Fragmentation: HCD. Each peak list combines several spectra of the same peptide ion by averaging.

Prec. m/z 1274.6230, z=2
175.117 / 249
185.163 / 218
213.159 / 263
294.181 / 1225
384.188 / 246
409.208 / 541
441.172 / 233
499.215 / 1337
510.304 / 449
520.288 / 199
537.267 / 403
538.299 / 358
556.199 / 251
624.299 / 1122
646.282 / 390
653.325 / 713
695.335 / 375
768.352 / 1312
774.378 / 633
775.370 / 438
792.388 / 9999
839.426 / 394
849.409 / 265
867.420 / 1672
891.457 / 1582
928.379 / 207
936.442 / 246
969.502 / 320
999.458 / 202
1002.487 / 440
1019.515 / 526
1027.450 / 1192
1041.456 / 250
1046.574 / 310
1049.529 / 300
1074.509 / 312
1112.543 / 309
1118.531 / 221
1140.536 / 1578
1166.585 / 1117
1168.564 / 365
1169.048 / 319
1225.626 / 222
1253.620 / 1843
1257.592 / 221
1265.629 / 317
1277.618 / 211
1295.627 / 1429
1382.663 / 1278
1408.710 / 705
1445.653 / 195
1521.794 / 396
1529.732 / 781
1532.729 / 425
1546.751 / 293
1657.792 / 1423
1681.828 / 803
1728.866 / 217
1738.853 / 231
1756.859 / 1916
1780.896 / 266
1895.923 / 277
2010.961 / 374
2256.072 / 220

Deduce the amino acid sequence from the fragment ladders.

With m/z 1274.6230 and charge 2+, the precursor has a neutral mass of 2547.231 Da.

y series, read from the C-terminus, beginning at water plus a proton (19.018):
y2 294.181: +275.163 = possibly F + K
y3 409.208: +115.027 = D
y4 537.267: +128.059 = Q
y5 624.299: +87.032 = S
y6 695.335: +71.036 = A
y7 792.388: +97.053 = P
y8 891.457: +99.069 = V
y9 1019.515: +128.058 = Q
y10 1166.585: +147.070 = F
y11 1295.627: +129.042 = E
y12 1408.710: +113.083 = L/I
y13 1521.794: +113.084 = L/I
y 1681.828: +160.034 = possibly C + G
y 1780.896: +99.068 = V
y 1895.923: +115.027 = D
y 2010.961: +115.038 = D
From: last y ion; to: whole peptide (MH+); difference: 537.28 = an unassigned stretch

b ladder, read from the N-terminal end, beginning with a proton (1.007):
b2 213.159: +212.152 = possibly L/I + V
b 538.299: +325.140 = an unassigned stretch
b 653.325: +115.026 = D
b 768.352: +115.027 = D
b 867.420: +99.068 = V
b 1027.450: +160.030 = possibly C + G
b 1140.536: +113.086 = L/I
b 1253.620: +113.084 = L/I
b 1382.663: +129.043 = E
b 1529.732: +147.069 = F
b 1657.792: +128.060 = Q
b 1756.859: +99.067 = V

That gives [212.152][325.140]DDV[160.030]LLEFQVPASQD[275.163]; these steps do not settle the rest. Read L as L or I.

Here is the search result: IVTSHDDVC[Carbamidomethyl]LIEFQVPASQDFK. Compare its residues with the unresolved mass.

- IV: calculated 212.152, observed 212.152
- TSH: calculated 325.139, observed 325.140
- C[Carbamidomethyl]: calculated 160.031, observed 160.030
- FK: calculated 275.163, observed 275.163
Its calculated mass is 2547.232 Da, and the precursor gives 2547.231.

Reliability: almost certain
Explained peaks: 185.163 -> a2 | 213.159 -> b2 | 294.181 -> y2 | 384.188 -> int. PASQ | 409.208 -> y3 | 441.172 -> int. TSHD | 499.215 -> int. PASQD | 510.304 -> a5 | 520.288 -> b5-H2O | 537.267 -> y4 | 538.299 -> b5 | 624.299 -> y5 | 646.282 -> int. PASQDF | 653.325 -> b6 | 695.335 -> y6 | 768.352 -> b7 | 774.378 -> y7-H2O | 775.370 -> y7-NH3 | 792.388 -> y7 | 839.426 -> a8 | 849.409 -> b8-H2O | 867.420 -> b8 | 891.457 -> y8 | 999.458 -> a9 | 1002.487 -> y9-NH3 | 1019.515 -> y9 | 1027.450 -> b9 | 1074.509 -> y18(2+) | 1112.543 -> a10 | 1140.536 -> b10 | 1166.585 -> y10 | 1225.626 -> a11 | 1253.620 -> b11 | 1265.629 -> prec-H2O(2+) | 1277.618 -> y11-H2O | 1295.627 -> y11 | 1382.663 -> b12 | 1408.710 -> y12 | 1521.794 -> y13 | 1529.732 -> b13 | 1657.792 -> b14 | 1681.828 -> y14 | 1728.866 -> a15 | 1738.853 -> b15-H2O | 1756.859 -> b15 | 1780.896 -> y15 | 1895.923 -> y16 | 2010.961 -> y17